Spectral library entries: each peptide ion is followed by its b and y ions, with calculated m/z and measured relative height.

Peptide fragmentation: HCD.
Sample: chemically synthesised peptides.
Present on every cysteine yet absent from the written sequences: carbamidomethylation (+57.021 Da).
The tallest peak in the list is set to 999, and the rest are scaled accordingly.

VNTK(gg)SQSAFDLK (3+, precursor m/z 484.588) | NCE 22
mz 147.113 | height 70 | ann y1
mz 214.119 | height 320 | ann b2
mz 260.197 | height 440 | ann y2
mz 261.650 | height 20 | ann y4++
mz 279.156 | height 100 | ann b4++
mz 315.166 | height 70 | ann b3
mz 322.672 | height 70 | ann b5++
mz 340.684 | height 70 | ann y6++
mz 375.224 | height 80 | ann y3
mz 386.701 | height 110 | ann b6++
mz 404.714 | height 40 | ann y7++
mz 430.217 | height 70 | ann b7++
mz 448.230 | height 120 | ann y8++
mz 465.736 | height 30 | ann b8++
mz 522.292 | height 400 | ann y4
mz 557.304 | height 90 | ann b4
mz 569.299 | height 190 | ann y9++
mz 593.329 | height 410 | ann y5
mz 596.783 | height 60 | ann b10++
mz 619.822 | height 949 | ann y10++
mz 644.336 | height 70 | ann b5
mz 676.844 | height 629 | ann y11++
mz 680.361 | height 999 | ann y6
mz 772.395 | height 50 | ann b6
mz 808.420 | height 70 | ann y7
mz 859.427 | height 20 | ann b7
mz 895.452 | height 180 | ann y8
mz 930.464 | height 10 | ann b8
mz 1137.590 | height 10 | ann y9

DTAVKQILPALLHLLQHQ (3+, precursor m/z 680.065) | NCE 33
mz 147.076 | height 999 | ann y1
mz 217.082 | height 260 | ann b2
mz 284.135 | height 579 | ann y2
mz 288.119 | height 330 | ann b3
mz 387.187 | height 170 | ann b4
mz 388.214 | height 539 | ann y6++
mz 412.194 | height 90 | ann y3
mz 435.258 | height 110 | ann b8++
mz 444.756 | height 130 | ann y7++
mz 483.785 | height 190 | ann b9++
mz 525.278 | height 340 | ann y4
mz 585.343 | height 240 | ann y10++
mz 638.362 | height 400 | ann y5
mz 643.341 | height 380 | ann b6
mz 700.917 | height 290 | ann b13++
mz 756.425 | height 480 | ann b7
mz 775.421 | height 549 | ann y6
mz 814.001 | height 110 | ann b15++
mz 826.504 | height 280 | ann y14++
mz 869.509 | height 390 | ann b8
mz 888.505 | height 160 | ann y7
mz 1037.599 | height 330 | ann b10
mz 1150.683 | height 200 | ann b11
mz 1169.679 | height 310 | ann y10
mz 1263.767 | height 170 | ann b12

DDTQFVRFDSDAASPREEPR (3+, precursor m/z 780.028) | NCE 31
mz 175.119 | height 80 | ann y1
mz 231.061 | height 30 | ann b2
mz 272.172 | height 999 | ann y2
mz 332.109 | height 20 | ann b3
mz 392.209 | height 20 | ann y6++
mz 401.214 | height 20 | ann y3
mz 460.167 | height 20 | ann b4
mz 506.762 | height 490 | ann y9++
mz 530.257 | height 10 | ann y4
mz 607.236 | height 20 | ann b5
mz 607.792 | height 130 | ann y11++
mz 665.305 | height 20 | ann y12++
mz 738.839 | height 40 | ann y13++
mz 904.914 | height 20 | ann b16++
mz 969.435 | height 30 | ann b17++
mz 1033.956 | height 310 | ann b18++
mz 1124.501 | height 50 | ann b9
mz 1326.560 | height 90 | ann b11

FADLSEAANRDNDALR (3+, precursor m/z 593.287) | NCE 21
mz 219.113 | height 230 | ann b2
mz 334.140 | height 160 | ann b3
mz 359.240 | height 10 | ann y3
mz 447.224 | height 70 | ann b4
mz 487.244 | height 20 | ann y8++
mz 522.763 | height 50 | ann y9++
mz 534.256 | height 30 | ann b5
mz 538.262 | height 10 | ann b10++
mz 558.281 | height 80 | ann y10++
mz 622.803 | height 150 | ann y11++
mz 663.298 | height 10 | ann b6
mz 666.319 | height 529 | ann y12++
mz 722.861 | height 190 | ann y13++
mz 780.374 | height 999 | ann y14++
mz 815.893 | height 200 | ann y15++

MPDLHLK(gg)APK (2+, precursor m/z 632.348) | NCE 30
mz 147.113 | height 130 | ann y1
mz 244.166 | height 440 | ann y2
mz 315.203 | height 150 | ann y3
mz 344.127 | height 180 | ann b3
mz 404.245 | height 110 | ann y6++
mz 457.212 | height 80 | ann b4
mz 460.787 | height 150 | ann y7++
mz 518.301 | height 180 | ann y8++
mz 557.341 | height 230 | ann y4
mz 559.295 | height 40 | ann b9++
mz 566.827 | height 999 | ann y9++
mz 594.270 | height 100 | ann b5
mz 670.425 | height 300 | ann y5
mz 707.354 | height 110 | ann b6
mz 807.484 | height 440 | ann y6
mz 920.568 | height 140 | ann y7
mz 949.492 | height 100 | ann b7
mz 1020.530 | height 310 | ann b8
mz 1035.595 | height 170 | ann y8
mz 1132.647 | height 190 | ann y9

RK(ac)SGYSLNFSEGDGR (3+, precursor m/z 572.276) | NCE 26
mz 232.140 | height 210 | ann y2
mz 310.635 | height 10 | ann y6++
mz 327.214 | height 20 | ann b2
mz 347.167 | height 20 | ann y3
mz 361.185 | height 110 | ann b6++
mz 384.170 | height 70 | ann y7++
mz 404.189 | height 350 | ann y4
mz 414.246 | height 10 | ann b3
mz 417.727 | height 60 | ann b7++
mz 441.191 | height 20 | ann y8++
mz 471.267 | height 100 | ann b4
mz 474.749 | height 100 | ann b8++
mz 533.231 | height 440 | ann y5
mz 548.283 | height 270 | ann b9++
mz 591.799 | height 40 | ann b10++
mz 620.263 | height 999 | ann y6
mz 634.331 | height 280 | ann b5
mz 721.363 | height 599 | ann b6
mz 767.332 | height 450 | ann y7
mz 834.447 | height 400 | ann b7
mz 881.375 | height 450 | ann y8
mz 948.490 | height 490 | ann b8
mz 994.459 | height 20 | ann y9
mz 1095.558 | height 20 | ann b9

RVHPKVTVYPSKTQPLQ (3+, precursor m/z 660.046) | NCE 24
mz 147.076 | height 330 | ann y1
mz 256.177 | height 20 | ann b2
mz 260.160 | height 30 | ann y2
mz 309.695 | height 100 | ann b5++
mz 357.213 | height 190 | ann y3
mz 359.230 | height 160 | ann b6++
mz 393.236 | height 340 | ann b3
mz 409.753 | height 90 | ann b7++
mz 449.753 | height 170 | ann y8++
mz 459.288 | height 559 | ann b8++
mz 485.272 | height 20 | ann y4
mz 490.288 | height 10 | ann b4
mz 531.285 | height 130 | ann y9++
mz 540.819 | height 999 | ann b9++
mz 589.346 | height 40 | ann b10++
mz 618.383 | height 40 | ann b5
mz 632.862 | height 10 | ann b11++
mz 696.909 | height 20 | ann b12++
mz 717.452 | height 70 | ann b6
mz 747.433 | height 20 | ann b13++
mz 793.451 | height 50 | ann y14++
mz 801.446 | height 30 | ann y7
mz 811.462 | height 240 | ann b14++
mz 818.500 | height 20 | ann b7
mz 898.499 | height 769 | ann y8
mz 916.531 | height 270 | ann b16++
mz 917.568 | height 110 | ann b8
mz 1061.563 | height 270 | ann y9
mz 1080.631 | height 100 | ann b9
mz 1160.631 | height 40 | ann y10
mz 1261.679 | height 60 | ann y11

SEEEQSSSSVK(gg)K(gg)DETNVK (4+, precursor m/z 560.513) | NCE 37
mz 147.113 | height 629 | ann y1
mz 217.082 | height 989 | ann b2
mz 246.181 | height 220 | ann y2
mz 346.124 | height 470 | ann b3
mz 360.224 | height 210 | ann y3
mz 461.272 | height 330 | ann y4
mz 475.167 | height 300 | ann b4
mz 590.314 | height 300 | ann y5
mz 595.312 | height 569 | ann y8++
mz 644.846 | height 240 | ann y9++
mz 688.362 | height 180 | ann y10++
mz 705.341 | height 999 | ann y6
mz 731.878 | height 200 | ann y11++
mz 775.394 | height 140 | ann y12++
mz 818.910 | height 130 | ann y13++
mz 947.479 | height 679 | ann y7
mz 1189.617 | height 270 | ann y8

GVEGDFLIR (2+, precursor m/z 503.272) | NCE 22
mz 157.097 | height 649 | ann b2
mz 175.119 | height 140 | ann y1
mz 286.140 | height 120 | ann b3
mz 288.203 | height 200 | ann y2
mz 343.161 | height 20 | ann b4
mz 401.287 | height 140 | ann y3
mz 425.227 | height 170 | ann y7++
mz 458.188 | height 30 | ann b5
mz 474.761 | height 30 | ann y8++
mz 548.355 | height 130 | ann y4
mz 605.257 | height 10 | ann b6
mz 663.382 | height 90 | ann y5
mz 718.341 | height 20 | ann b7
mz 720.404 | height 619 | ann y6
mz 831.425 | height 90 | ann b8
mz 849.446 | height 999 | ann y7

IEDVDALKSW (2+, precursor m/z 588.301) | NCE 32
mz 205.097 | height 210 | ann y1
mz 243.134 | height 999 | ann b2
mz 292.129 | height 300 | ann y2
mz 358.161 | height 989 | ann b3
mz 420.224 | height 819 | ann y3
mz 457.229 | height 40 | ann b4
mz 486.256 | height 110 | ann b9++
mz 533.308 | height 270 | ann y4
mz 572.256 | height 40 | ann b5
mz 604.345 | height 270 | ann y5
mz 643.293 | height 180 | ann b6
mz 719.372 | height 529 | ann y6
mz 756.377 | height 20 | ann b7
mz 818.441 | height 180 | ann y7
mz 933.468 | height 609 | ann y8
mz 971.504 | height 50 | ann b9
mz 1062.510 | height 300 | ann y9

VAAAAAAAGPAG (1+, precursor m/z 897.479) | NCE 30
mz 171.113 | height 30 | ann b2
mz 242.150 | height 160 | ann b3
mz 313.187 | height 310 | ann b4
mz 372.188 | height 979 | ann y5
mz 384.224 | height 639 | ann b5
mz 443.225 | height 509 | ann y6
mz 455.261 | height 999 | ann b6
mz 514.262 | height 280 | ann y7
mz 526.298 | height 350 | ann b7
mz 585.299 | height 100 | ann y8
mz 656.336 | height 40 | ann y9
mz 727.373 | height 30 | ann y10
mz 751.410 | height 60 | ann b10
mz 798.410 | height 10 | ann y11

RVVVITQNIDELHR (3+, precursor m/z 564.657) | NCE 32
mz 156.593 | height 20 | ann y2++
mz 175.119 | height 260 | ann y1
mz 213.135 | height 20 | ann y3++
mz 256.177 | height 10 | ann b2
mz 277.656 | height 30 | ann y4++
mz 284.202 | height 30 | ann b5++
mz 312.178 | height 160 | ann y2
mz 334.726 | height 140 | ann b6++
mz 335.169 | height 50 | ann y5++
mz 355.245 | height 150 | ann b3
mz 391.711 | height 60 | ann y6++
mz 398.756 | height 20 | ann b7++
mz 425.262 | height 190 | ann y3
mz 448.733 | height 30 | ann y7++
mz 454.314 | height 819 | ann b4
mz 455.777 | height 60 | ann b8++
mz 512.319 | height 30 | ann b9++
mz 554.305 | height 370 | ann y4
mz 563.286 | height 30 | ann y9++
mz 567.398 | height 899 | ann b5
mz 668.445 | height 310 | ann b6
mz 669.331 | height 999 | ann y5
mz 782.416 | height 260 | ann y6
mz 796.504 | height 240 | ann b7
mz 896.458 | height 350 | ann y7
mz 910.547 | height 280 | ann b8
mz 1024.517 | height 60 | ann y8
mz 1125.565 | height 40 | ann y9
mz 1138.658 | height 20 | ann b10
mz 1267.700 | height 10 | ann b11